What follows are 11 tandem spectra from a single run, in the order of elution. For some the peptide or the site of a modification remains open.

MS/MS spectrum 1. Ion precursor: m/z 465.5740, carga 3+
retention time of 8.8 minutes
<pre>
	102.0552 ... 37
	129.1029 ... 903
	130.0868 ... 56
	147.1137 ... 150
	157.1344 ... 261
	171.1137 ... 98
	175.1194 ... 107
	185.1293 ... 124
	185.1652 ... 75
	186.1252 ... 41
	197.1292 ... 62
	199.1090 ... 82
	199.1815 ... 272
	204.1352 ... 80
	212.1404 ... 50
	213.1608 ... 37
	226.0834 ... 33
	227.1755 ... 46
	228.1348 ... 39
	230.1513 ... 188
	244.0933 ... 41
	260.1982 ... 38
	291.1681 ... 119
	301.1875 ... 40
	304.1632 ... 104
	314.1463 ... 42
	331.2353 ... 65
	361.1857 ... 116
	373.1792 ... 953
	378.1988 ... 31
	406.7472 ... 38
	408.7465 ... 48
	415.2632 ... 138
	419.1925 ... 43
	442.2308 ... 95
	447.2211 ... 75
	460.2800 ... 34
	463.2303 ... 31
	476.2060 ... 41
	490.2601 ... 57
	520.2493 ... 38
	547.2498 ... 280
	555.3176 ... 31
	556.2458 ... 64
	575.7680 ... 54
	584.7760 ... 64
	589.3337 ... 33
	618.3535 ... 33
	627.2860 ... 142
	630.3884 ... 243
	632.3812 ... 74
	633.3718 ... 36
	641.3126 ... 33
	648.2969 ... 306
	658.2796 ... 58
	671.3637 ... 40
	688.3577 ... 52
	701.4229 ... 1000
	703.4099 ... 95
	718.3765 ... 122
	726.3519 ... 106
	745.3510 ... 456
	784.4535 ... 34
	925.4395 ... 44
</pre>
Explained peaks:
mz,ion
102.0552,imm(E)
175.1194,y(1)+
199.1815,a(2)+
227.1755,b(2)+
304.1632,y(2)+
314.1463,y(5)++
419.1925,y(3)+
463.2303,y(8)++
520.2493,y(9)++
556.2458,y(4)+
575.7680,y(10)-H2O++
584.7760,y(10)++
627.2860,y(5)+
641.3126,y(11)++
726.3519,y(6)+
925.4395,y(8)+
ID: LIENAQVAHDER [probable, 90%]
Formula: C58H95N19O21
Explained intensity: 15%
Protein match: Fumarate hydratase (DEACI_0125, A0A8S0W653)
Position in protein: 51-62
Species: Acididesulfobacillus acetoxydans
Observed mass: 1393.700 Da
Likely interfering peptide: TKAGIEALK, 2+, precursor 465.79. Ions: y(1)+ 147.1137, b(2)+ 230.1513, y(2)+ 260.1982, b(3)+ 301.1875, y(3)+ 331.2353, y(4)+ 460.2800, y(7)+ 701.4229, b(8)+ 784.4535

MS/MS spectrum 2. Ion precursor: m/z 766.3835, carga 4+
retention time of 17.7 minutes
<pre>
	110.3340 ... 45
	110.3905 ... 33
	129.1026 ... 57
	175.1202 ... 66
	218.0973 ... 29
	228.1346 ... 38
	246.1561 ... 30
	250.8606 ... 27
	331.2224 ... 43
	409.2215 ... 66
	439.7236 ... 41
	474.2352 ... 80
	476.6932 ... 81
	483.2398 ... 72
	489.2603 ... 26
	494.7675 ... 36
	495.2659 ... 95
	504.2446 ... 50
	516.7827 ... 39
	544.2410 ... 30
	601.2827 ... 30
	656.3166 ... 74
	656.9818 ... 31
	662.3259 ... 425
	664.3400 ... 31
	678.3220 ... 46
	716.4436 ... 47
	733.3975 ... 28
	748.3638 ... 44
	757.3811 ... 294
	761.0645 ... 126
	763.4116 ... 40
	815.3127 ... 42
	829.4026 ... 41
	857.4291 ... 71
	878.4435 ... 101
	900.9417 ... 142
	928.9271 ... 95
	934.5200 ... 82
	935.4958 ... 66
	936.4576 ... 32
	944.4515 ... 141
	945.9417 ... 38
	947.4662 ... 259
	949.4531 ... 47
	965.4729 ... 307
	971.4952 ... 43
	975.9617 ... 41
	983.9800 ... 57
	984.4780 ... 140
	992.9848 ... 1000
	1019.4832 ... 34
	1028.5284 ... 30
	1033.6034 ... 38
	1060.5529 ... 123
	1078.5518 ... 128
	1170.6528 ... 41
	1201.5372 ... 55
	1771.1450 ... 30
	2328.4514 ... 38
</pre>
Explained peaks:
mz,ion
129.1026,y(1)-H2O+
409.2215,b(4)+
439.7236,b(9)++
474.2352,b(10)-H2O++
483.2398,b(10)++
662.3259,y(19)+++
664.3400,b(7)+
716.4436,y(7)+
763.4116,b(8)+
829.4026,y(24)+++
857.4291,y(16)++
878.4435,b(9)+
900.9417,y(17)++
934.5200,y(9)+
944.4515,y(18)++
947.4662,b(10)-H2O+
965.4729,b(10)+
983.9800,y(19)-H2O++
984.4780,y(19)-NH3++
992.9848,y(19)++
1060.5529,b(11)-H2O+
1078.5518,b(11)+
1170.6528,y(11)+
ID: SLAHPASVDSIPSSGNQEDHVSMGTIAARK [probable, 90%]
Formula: C127H208N40O46S
Explained intensity: 64%
Protein match: Histidine ammonia-lyase (hutH, A0A8S0WEK6)
Position in protein: 402-431
Species: Acididesulfobacillus acetoxydans
Observed mass: 3061.505 Da

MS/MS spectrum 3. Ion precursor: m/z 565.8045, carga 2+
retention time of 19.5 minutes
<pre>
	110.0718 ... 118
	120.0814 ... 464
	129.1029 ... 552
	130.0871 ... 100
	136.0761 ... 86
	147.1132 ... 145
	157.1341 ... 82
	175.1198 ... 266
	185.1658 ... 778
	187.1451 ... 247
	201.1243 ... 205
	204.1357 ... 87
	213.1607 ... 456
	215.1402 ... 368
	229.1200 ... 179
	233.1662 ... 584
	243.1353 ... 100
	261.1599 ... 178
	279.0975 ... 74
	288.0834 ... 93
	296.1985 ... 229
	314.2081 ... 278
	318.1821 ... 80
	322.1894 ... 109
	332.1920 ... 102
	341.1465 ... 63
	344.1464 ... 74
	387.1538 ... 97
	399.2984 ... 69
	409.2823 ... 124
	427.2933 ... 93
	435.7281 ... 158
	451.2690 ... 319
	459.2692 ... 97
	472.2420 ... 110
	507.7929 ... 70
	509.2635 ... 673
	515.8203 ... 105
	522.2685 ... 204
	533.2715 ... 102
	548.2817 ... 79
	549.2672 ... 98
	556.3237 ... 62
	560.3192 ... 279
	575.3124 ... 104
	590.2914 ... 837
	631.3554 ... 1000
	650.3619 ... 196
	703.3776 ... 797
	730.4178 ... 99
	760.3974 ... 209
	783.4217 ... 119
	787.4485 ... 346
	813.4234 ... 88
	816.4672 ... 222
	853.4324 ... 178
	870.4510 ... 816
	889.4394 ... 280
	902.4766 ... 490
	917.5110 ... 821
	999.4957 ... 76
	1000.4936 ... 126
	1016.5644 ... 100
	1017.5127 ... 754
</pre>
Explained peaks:
mz,ion
120.0814,imm(F)
129.1029,y(1)-H2O+
130.0871,y(1)-NH3+
136.0761,imm(Y)
147.1132,y(1)+
233.1662,a(2)+
261.1599,b(2)+
318.1821,b(3)+
435.7281,b(7)++
509.2635,y(8)++
522.2685,y(4)+
650.3619,y(5)+
813.4234,y(6)+
853.4324,b(7)-NH3+
870.4510,b(7)+
1000.4936,y(8)-NH3+
1017.5127,y(8)+
ID: IFGYKFNNK [confident, 99%]
Formula: C55H79N13O13
Explained intensity: 33%
Protein match: Alpha-1,4 glucan phosphorylase (DEACI_0807, A0A8S0WQQ2)
Position in protein: 448-456
Species: Acididesulfobacillus acetoxydans
Observed mass: 1129.594 Da
Likely interfering peptide: IVTLLGSNGAGK, 2+, precursor 565.33. Ions: y(2)+ 204.1357, b(2)+ 213.1607, b(3)+ 314.2081, y(4)+ 332.1920, b(4)+ 427.2933, y(6)+ 533.2715, y(7)+ 590.2914, y(8)+ 703.3776, y(10)+ 917.5110

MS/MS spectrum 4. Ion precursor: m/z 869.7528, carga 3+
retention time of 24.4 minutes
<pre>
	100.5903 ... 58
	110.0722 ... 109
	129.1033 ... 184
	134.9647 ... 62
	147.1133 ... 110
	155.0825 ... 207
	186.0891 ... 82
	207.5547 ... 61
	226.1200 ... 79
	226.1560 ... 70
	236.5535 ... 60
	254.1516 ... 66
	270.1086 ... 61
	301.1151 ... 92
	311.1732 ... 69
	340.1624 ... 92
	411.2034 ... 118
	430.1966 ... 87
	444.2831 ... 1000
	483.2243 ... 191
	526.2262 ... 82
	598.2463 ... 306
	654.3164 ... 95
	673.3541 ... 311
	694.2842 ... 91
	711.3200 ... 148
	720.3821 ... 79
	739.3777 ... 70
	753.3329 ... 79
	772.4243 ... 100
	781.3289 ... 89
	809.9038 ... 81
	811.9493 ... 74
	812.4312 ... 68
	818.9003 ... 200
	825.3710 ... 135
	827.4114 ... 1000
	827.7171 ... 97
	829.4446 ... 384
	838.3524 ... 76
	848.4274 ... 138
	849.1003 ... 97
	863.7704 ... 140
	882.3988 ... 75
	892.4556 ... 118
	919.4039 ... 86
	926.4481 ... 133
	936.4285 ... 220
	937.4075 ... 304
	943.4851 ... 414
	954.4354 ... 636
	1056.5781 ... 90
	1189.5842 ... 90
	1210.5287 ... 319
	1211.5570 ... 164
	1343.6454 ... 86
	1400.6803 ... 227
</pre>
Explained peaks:
mz,ion
129.1033,y(1)-H2O+
147.1133,y(1)+
155.0825,int PG
186.0891,b(2)+
226.1200,int PAG
254.1516,int GVP
301.1151,b(3)+
311.1732,int GVPG
340.1624,int PAGN
411.2034,int PAGNA
444.2831,y(4)+
483.2243,int PGVGGD
526.2262,b(6)+
673.3541,y(6)+
694.2842,b(8)-NH3+
772.4243,y(7)+
818.9003,y(17)-NH3++
827.4114,y(17)++
829.4446,y(8)+
926.4481,y(9)-NH3+
936.4285,b(11)-H2O+
937.4075,b(11)-NH3+
943.4851,y(9)+
954.4354,b(11)+
1056.5781,y(10)+
1343.6454,y(13)+
1400.6803,y(14)+
ID: GQDPAGNASGVPGVGGDDLNGVNDPSLK [probable, 90%]
Formula: C107H171N33O43
Explained intensity: 67%
Protein match: Ribonucleoside-diphosphate reductase (DEACI_0682, A0A8S0VVS0)
Position in protein: 1118-1145
Species: Acididesulfobacillus acetoxydans
Observed mass: 2606.237 Da

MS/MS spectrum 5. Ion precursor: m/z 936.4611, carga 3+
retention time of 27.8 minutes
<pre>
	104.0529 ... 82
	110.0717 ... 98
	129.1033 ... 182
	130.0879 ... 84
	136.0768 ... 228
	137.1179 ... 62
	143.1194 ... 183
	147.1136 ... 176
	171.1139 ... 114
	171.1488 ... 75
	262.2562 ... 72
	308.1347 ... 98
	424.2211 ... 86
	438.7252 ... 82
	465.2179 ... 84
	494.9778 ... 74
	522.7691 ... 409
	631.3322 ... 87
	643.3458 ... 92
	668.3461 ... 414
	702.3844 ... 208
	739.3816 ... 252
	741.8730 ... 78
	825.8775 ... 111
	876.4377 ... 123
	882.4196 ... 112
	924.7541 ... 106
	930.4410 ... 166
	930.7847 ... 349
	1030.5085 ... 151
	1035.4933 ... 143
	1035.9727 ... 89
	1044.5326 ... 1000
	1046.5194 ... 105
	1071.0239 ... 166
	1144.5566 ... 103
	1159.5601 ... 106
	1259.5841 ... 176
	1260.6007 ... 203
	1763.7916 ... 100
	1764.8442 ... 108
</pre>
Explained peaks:
mz,ion
104.0529,imm(M)
110.0717,imm(H)
129.1033,y(1)-H2O+
130.0879,y(1)-NH3+
136.0768,imm(Y)
143.1194,a(2)+
147.1136,y(1)+
171.1139,b(2)+
424.2211,y(4)+
438.7252,y(8)++
522.7691,y(10)++
668.3461,y(6)+
739.3816,y(7)+
825.8775,b(14)++
876.4377,y(8)+
882.4196,b(15)++
930.4410,prec-H2O+++
930.7847,prec-NH3+++
1030.5085,b(9)+
1044.5326,y(10)+
1144.5566,b(10)+
1259.5841,b(11)+
ID: AVETGRMWVNDYNNLPAHAPFGGYK [probable, 90%]
Formula: C127H183N35O36S
Explained intensity: 69%
Protein match: Aldehyde dehydrogenase B (DEACI_0771, A0A8S0WW96)
Position in protein: 433-457
Species: Acididesulfobacillus acetoxydans
Observed mass: 2806.361 Da

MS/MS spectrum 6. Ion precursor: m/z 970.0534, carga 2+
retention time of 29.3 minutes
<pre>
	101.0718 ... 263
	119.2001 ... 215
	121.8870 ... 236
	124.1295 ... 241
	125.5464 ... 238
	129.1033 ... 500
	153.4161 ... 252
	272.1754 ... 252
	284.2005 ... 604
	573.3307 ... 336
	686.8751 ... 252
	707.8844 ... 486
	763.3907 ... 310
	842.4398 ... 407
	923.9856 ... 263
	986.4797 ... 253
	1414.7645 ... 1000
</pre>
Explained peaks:
mz,ion
101.0718,imm(Q)
129.1033,y(1)-H2O+
284.2005,b(3)+
573.3307,y(5)+
707.8844,y(12)++
763.3907,y(13)-NH3++
1414.7645,y(12)+
ID: VLAIQPWDKTTLPSIEK [possible, 60%]
Observed mass: 1938.092 Da

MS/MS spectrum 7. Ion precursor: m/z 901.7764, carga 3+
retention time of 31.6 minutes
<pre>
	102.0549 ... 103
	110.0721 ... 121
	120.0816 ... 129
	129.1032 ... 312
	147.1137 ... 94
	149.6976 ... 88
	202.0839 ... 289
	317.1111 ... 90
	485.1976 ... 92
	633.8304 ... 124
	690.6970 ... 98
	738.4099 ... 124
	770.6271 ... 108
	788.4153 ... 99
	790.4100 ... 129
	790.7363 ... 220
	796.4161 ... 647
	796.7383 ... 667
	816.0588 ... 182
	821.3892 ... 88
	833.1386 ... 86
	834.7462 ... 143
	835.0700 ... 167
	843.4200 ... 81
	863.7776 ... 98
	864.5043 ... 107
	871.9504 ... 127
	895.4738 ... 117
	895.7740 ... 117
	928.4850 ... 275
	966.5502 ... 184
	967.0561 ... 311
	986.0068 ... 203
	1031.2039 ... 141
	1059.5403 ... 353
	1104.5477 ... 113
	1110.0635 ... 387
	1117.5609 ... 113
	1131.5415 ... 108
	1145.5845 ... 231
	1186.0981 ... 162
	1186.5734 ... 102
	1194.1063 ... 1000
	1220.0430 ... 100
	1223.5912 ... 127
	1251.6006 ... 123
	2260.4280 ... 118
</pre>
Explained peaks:
mz,ion
102.0549,imm(E)
110.0721,imm(H)
120.0816,imm(F)
202.0839,b(2)+
317.1111,b(3)+
485.1976,b(5)+
788.4153,y(6)+
834.7462,y(21)+++
871.9504,y(14)++
895.7740,prec-H2O+++
928.4850,y(15)++
986.0068,y(16)++
1059.5403,y(17)++
1104.5477,y(9)-NH3+
1110.0635,y(18)++
1145.5845,y(19)++
1194.1063,y(20)++
1251.6006,y(21)++
ID: NSDPATFDIHDRVNYAVEHSFLR [probable, 90%]
Formula: C119H175N35O38
Explained intensity: 44%
Protein match: HD/PDEase domain protein (DEACI_2357, A0A8S0X5I9)
Position in protein: 143-165
Species: Acididesulfobacillus acetoxydans
Observed mass: 2702.307 Da

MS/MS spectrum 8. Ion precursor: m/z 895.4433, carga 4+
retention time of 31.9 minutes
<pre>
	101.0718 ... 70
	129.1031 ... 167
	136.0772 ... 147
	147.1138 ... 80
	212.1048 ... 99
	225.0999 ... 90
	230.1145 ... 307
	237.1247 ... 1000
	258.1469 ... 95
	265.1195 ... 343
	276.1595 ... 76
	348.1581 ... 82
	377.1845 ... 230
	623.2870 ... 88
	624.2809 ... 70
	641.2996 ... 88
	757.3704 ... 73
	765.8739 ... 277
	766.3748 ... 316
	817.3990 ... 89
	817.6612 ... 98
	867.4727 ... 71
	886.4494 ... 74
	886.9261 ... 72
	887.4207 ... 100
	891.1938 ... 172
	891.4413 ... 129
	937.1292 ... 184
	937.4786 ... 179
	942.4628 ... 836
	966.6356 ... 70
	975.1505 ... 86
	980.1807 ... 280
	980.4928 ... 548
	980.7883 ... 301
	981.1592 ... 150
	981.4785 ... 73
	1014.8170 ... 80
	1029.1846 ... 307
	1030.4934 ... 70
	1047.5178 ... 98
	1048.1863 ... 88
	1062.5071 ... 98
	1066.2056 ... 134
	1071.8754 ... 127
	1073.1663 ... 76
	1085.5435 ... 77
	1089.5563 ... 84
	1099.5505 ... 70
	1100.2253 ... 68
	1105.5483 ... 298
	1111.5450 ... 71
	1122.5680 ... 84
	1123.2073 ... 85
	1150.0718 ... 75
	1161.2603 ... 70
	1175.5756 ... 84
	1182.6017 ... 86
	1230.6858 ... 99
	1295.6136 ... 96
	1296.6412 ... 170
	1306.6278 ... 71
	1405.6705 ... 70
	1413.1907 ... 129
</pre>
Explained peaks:
mz,ion
101.0718,imm(Q)
129.1031,y(1)-H2O+
136.0772,imm(Y)
147.1138,y(1)+
212.1048,int TQ-H2O
230.1145,int TQ
237.1247,a(2)+
258.1469,y(2)-H2O+
265.1195,b(2)+
276.1595,y(2)+
348.1581,b(3)-H2O+
377.1845,int TQF
623.2870,b(5)-H2O+
624.2809,b(5)-NH3+
641.2996,b(5)+
757.3704,y(13)-NH3++
765.8739,y(13)++
766.3748,y(13)++ isotope
891.1938,prec-NH3++++
891.4413,prec-NH3++++ isotope
937.4786,b(15)-NH3++
942.4628,y(24)+++
980.4928,b(16)-H2O++
1029.1846,y(26)+++
1071.8754,y(27)+++
1105.5483,y(28)+++
1182.6017,y(10)+
1296.6412,y(11)+
1413.1907,y(24)++
ID: TYTQFIPYTDRLDYLSAPHNNMAYVQTVEK [probable, 90%]
Formula: C162H240N40O50S
Explained intensity: 65%
Protein match: NADH-quinone oxidoreductase subunit D (nuoD, A0A8S0X0P8)
Position in protein: 57-86
Species: Acididesulfobacillus acetoxydans
Observed mass: 3577.744 Da

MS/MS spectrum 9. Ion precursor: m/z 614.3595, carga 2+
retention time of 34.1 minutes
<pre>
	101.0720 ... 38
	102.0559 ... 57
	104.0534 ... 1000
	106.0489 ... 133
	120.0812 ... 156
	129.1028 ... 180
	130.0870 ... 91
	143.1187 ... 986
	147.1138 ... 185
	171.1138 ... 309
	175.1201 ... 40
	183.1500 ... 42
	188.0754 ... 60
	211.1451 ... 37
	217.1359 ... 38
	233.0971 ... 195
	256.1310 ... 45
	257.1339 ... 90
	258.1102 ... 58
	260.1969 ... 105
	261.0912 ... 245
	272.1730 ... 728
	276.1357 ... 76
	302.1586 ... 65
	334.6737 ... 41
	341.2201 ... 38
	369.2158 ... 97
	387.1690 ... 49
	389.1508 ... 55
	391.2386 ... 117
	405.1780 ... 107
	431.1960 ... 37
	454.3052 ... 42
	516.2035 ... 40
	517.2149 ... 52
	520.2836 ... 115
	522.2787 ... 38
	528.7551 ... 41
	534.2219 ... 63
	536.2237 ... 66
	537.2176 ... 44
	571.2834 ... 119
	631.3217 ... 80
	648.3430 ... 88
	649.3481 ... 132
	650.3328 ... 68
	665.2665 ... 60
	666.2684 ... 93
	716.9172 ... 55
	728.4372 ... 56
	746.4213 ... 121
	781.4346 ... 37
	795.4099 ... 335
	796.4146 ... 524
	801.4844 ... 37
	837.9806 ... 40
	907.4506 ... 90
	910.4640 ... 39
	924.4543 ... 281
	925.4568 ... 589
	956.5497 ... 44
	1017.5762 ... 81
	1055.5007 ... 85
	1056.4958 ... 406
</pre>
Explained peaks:
mz,ion
120.0812,imm(F)
175.1201,y(1)+
183.1500,a(2)+
211.1451,b(2)+
272.1730,y(2)+
341.2201,a(4)+
369.2158,b(4)+
728.4372,b(7)+
746.4213,y(6)+
956.5497,b(9)+
1017.5762,y(9)+
ID: LPSALFVIDPR [probable, 90%]
Formula: C58H94N14O15
Explained intensity: 15%
Protein match: Small ribosomal subunit protein uS2 (rpsB, A0A8S0Y3Y4)
Position in protein: 157-167
Species: Acididesulfobacillus acetoxydans
Observed mass: 1226.704 Da
Likely interfering peptide: GLMEFQEMLK, 2+, precursor 613.30. Ions: y(1)+ 147.1138, b(2)+ 171.1138, y(2)+ 260.1969, y(3)+ 391.2386, b(4)+ 431.1960, y(4)+ 520.2836, y(5)+ 648.3430, y(6)+ 795.4099, y(7)+ 924.4543, y(8)+ 1055.5007

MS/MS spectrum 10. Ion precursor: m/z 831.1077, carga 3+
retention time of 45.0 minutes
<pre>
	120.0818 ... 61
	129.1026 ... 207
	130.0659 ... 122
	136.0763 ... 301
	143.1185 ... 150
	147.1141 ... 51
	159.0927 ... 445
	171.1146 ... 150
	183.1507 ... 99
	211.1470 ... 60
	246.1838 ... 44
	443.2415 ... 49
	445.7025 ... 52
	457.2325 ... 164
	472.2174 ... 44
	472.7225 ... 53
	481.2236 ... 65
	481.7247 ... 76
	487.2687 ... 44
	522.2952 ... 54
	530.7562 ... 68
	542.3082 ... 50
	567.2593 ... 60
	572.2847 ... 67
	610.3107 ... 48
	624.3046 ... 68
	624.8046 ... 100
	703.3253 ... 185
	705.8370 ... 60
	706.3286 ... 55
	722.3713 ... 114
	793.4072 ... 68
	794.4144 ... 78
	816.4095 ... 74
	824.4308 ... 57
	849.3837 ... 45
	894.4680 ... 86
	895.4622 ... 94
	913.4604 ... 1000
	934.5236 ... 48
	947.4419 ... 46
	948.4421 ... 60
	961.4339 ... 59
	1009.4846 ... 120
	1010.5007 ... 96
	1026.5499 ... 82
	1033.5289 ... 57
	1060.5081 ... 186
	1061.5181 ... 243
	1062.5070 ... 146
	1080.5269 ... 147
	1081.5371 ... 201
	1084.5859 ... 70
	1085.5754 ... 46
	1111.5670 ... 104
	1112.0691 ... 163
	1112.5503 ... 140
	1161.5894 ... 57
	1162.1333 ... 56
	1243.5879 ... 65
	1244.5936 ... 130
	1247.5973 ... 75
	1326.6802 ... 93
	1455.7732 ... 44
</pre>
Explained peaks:
mz,ion
136.0763,imm(Y)
143.1185,a(2)+
159.0927,imm(W)
171.1146,b(2)+
443.2415,y(4)+
457.2325,y(8)++
572.2847,y(5)+
703.3253,y(6)+
816.4095,y(7)+
895.4622,y(8)-H2O+
913.4604,y(8)+
1026.5499,y(9)+
1111.5670,y(19)++
1112.0691,y(19)++ isotope
1326.6802,y(11)+
ID: GLVGGYYVDIKNWLPIMENPGR [probable, 90%]
Formula: C115H175N29O31S
Explained intensity: 43%
Protein match: 2-aminoethylphosphonate-pyruvate transaminase (DEACI_1643, A0A8S0X4Q4)
Position in protein: 221-242
Species: Acididesulfobacillus acetoxydans
Observed mass: 2490.301 Da
Likely interfering peptide: IPENPHDSAVWYADTAAEFEVK, 3+, precursor 830.40. Ions: y(1)+ 147.1141, b(2)+ 211.1470, y(2)+ 246.1838, y(4)+ 522.2952, y(8)+ 894.4680, y(10)+ 1080.5269, y(11)+ 1243.5879

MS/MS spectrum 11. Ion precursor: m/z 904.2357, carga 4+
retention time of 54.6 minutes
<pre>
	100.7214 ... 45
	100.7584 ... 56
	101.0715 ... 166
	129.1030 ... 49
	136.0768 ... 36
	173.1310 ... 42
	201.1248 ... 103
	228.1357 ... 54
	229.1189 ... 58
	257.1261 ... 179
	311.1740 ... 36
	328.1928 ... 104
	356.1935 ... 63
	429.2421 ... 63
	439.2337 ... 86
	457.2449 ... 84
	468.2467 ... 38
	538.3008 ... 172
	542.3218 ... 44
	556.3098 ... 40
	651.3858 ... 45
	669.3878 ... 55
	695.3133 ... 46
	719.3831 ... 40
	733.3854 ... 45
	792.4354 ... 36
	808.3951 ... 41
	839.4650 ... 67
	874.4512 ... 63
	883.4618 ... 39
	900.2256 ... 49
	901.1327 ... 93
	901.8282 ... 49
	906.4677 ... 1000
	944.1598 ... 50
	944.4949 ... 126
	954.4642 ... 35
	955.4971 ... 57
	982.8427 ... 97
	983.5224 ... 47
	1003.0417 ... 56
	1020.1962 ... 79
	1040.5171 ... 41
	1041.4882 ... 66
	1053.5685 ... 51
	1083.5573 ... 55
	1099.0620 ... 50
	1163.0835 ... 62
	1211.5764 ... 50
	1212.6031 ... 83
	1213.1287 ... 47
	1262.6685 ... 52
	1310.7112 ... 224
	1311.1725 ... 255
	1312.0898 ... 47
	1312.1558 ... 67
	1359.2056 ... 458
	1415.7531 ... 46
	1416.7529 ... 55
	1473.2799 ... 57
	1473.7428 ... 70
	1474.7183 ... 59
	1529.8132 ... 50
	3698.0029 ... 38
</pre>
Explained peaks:
mz,ion
101.0715,a(2)+
173.1310,int VT-CO
201.1248,int VT
228.1357,int QV
229.1189,int LD
257.1261,b(3)+
356.1935,b(4)+
439.2337,b(5)-H2O+
457.2449,b(5)+
538.3008,b(6)-H2O+
556.3098,b(6)+
651.3858,b(7)-H2O+
669.3878,b(7)+
695.3133,y(6)+
808.3951,y(7)+
874.4512,y(16)-H2O++
883.4618,y(16)++
906.4677,y(25)+++
944.1598,y(26)+++
944.4949,y(26)+++ isotope
1003.0417,b(19)++
1020.1962,y(28)+++
1163.0835,y(21)++
1212.6031,y(22)++
1359.2056,y(25)++
1415.7531,y(26)++
1529.8132,y(28)++
ID: GAQVTVLDLPPVVELMGERAEKAGITMISGDFNR [probable, 90%]
Formula: C157H261N43O50S2
Explained intensity: 59%
Protein match: Methylase involved in ubiquinone/menaquinone biosynthesis (DEACI_1738, A0A8S0XZV2)
Position in protein: 173-206
Species: Acididesulfobacillus acetoxydans
Observed mass: 3612.914 Da

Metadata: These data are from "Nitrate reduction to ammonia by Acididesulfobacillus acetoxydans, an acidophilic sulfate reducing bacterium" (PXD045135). Sample: Acididesulfobacillus acetoxydans. Sample conditions: strain: DSM 29876; material: cells; medium: anoxic basal medium with glycerol and yeast extract; time: mid-exponential phase; treatment: nitrate as electron acceptor (20 mM nitrate). Peptides were produced with trypsin as the protease. The instrument was Orbitrap Exploris 480, and the fragmentation method was HCD.